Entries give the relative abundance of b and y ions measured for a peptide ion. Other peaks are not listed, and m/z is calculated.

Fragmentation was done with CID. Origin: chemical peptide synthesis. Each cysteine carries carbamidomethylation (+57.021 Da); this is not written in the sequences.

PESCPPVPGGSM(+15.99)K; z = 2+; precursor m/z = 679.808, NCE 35
-----
Mz: 227.103, int: 6, label: b2
Mz: 294.148, int: 2, label: y2
Mz: 314.135, int: 5, label: b3
Mz: 346.176, int: 1, label: y7^2+
Mz: 381.180, int: 1, label: y3
Mz: 438.202, int: 2, label: y4
Mz: 443.229, int: 7, label: y9^2+
Mz: 474.165, int: 28, label: b4
Mz: 495.223, int: 2, label: y5
Mz: 523.244, int: 3, label: y10^2+
Mz: 566.760, int: 1, label: y11^2+
Mz: 571.218, int: 3, label: b5
Mz: 592.276, int: 100, label: y6
Mz: 631.281, int: 1, label: y12^2+
Mz: 668.271, int: 1, label: b6
Mz: 691.344, int: 1, label: y7
Mz: 767.339, int: 66, label: b7
Mz: 788.397, int: 9, label: y8
Mz: 864.392, int: 1, label: b8
Mz: 885.450, int: 87, label: y9
Mz: 921.413, int: 1, label: b9
Mz: 978.435, int: 1, label: b10
Mz: 1045.480, int: 7, label: y10
Mz: 1065.467, int: 1, label: b11
Mz: 1132.513, int: 20, label: y11
Mz: 1212.502, int: 2, label: b12
Mz: 1261.555, int: 1, label: y12
-----

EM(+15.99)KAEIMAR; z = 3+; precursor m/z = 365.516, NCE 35
-----
Mz: 123.582, int: 1, label: y2^2+
Mz: 175.119, int: 5, label: y1
Mz: 189.102, int: 17, label: y3^2+
Mz: 203.094, int: 1, label: b3^2+
Mz: 246.156, int: 64, label: y2
Mz: 277.085, int: 1, label: b2
Mz: 303.134, int: 1, label: b5^2+
Mz: 310.165, int: 2, label: y5^2+
Mz: 345.684, int: 3, label: y6^2+
Mz: 377.197, int: 100, label: y3
Mz: 405.180, int: 1, label: b3
Mz: 409.731, int: 6, label: y7^2+
Mz: 425.196, int: 1, label: b7^2+
Mz: 460.714, int: 2, label: b8^2+
Mz: 476.217, int: 1, label: b4
Mz: 483.249, int: 2, label: y8^2+
Mz: 490.281, int: 23, label: y4
Mz: 605.260, int: 1, label: b5
Mz: 619.323, int: 1, label: y5
Mz: 690.360, int: 1, label: y6
Mz: 718.344, int: 1, label: b6
-----

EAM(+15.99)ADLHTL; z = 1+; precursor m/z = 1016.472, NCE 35
-----
Mz: 348.122, int: 1, label: b3
Mz: 370.208, int: 19, label: y3
Mz: 419.159, int: 1, label: b4
Mz: 483.293, int: 15, label: y4
Mz: 534.186, int: 1, label: b5
Mz: 598.320, int: 7, label: y5
Mz: 647.271, int: 11, label: b6
Mz: 669.357, int: 4, label: y6
Mz: 784.329, int: 70, label: b7
Mz: 816.392, int: 8, label: y7
Mz: 885.377, int: 100, label: b8
Mz: 887.429, int: 4, label: y8
-----

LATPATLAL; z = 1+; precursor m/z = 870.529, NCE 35
-----
Mz: 286.176, int: 1, label: b3
Mz: 316.223, int: 1, label: y3
Mz: 383.229, int: 10, label: b4
Mz: 417.271, int: 2, label: y4
Mz: 454.266, int: 21, label: b5
Mz: 488.308, int: 1, label: y5
Mz: 555.314, int: 19, label: b6
Mz: 585.361, int: 100, label: y6
Mz: 668.398, int: 74, label: b7
Mz: 686.408, int: 42, label: y7
Mz: 739.435, int: 86, label: b8
Mz: 757.445, int: 24, label: y8
-----

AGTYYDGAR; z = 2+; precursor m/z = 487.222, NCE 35
-----
Mz: 175.119, int: 4, label: y1
Mz: 230.114, int: 15, label: b3
Mz: 246.156, int: 3, label: y2
Mz: 291.138, int: 1, label: y5^2+
Mz: 303.178, int: 15, label: y3
Mz: 372.669, int: 4, label: y6^2+
Mz: 393.177, int: 23, label: b4
Mz: 418.204, int: 35, label: y4
Mz: 423.193, int: 75, label: y7^2+
Mz: 451.704, int: 8, label: y8^2+
Mz: 556.240, int: 14, label: b5
Mz: 581.268, int: 100, label: y5
Mz: 671.267, int: 9, label: b6
Mz: 728.289, int: 2, label: b7
Mz: 744.331, int: 46, label: y6
Mz: 799.326, int: 4, label: b8
Mz: 845.379, int: 5, label: y7
Mz: 902.400, int: 3, label: y8
-----

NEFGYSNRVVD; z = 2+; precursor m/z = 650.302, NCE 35
-----
Mz: 233.113, int: 14, label: y2
Mz: 244.093, int: 10, label: b2
Mz: 301.666, int: 1, label: y5^2+
Mz: 332.182, int: 3, label: y3
Mz: 345.182, int: 1, label: y6^2+
Mz: 391.161, int: 16, label: b3
Mz: 448.183, int: 6, label: b4
Mz: 455.225, int: 1, label: y8^2+
Mz: 484.715, int: 13, label: b8^2+
Mz: 488.283, int: 4, label: y4
Mz: 528.759, int: 14, label: y9^2+
Mz: 534.249, int: 57, label: b9^2+
Mz: 583.783, int: 100, label: b10^2+
Mz: 593.280, int: 4, label: y10^2+
Mz: 602.326, int: 7, label: y5
Mz: 611.246, int: 10, label: b5
Mz: 689.358, int: 18, label: y6
Mz: 698.278, int: 2, label: b6
Mz: 812.321, int: 1, label: b7
Mz: 852.421, int: 10, label: y7
Mz: 909.442, int: 27, label: y8
Mz: 968.422, int: 7, label: b8
Mz: 1056.511, int: 27, label: y9
Mz: 1067.490, int: 43, label: b9
Mz: 1166.559, int: 1, label: b10
-----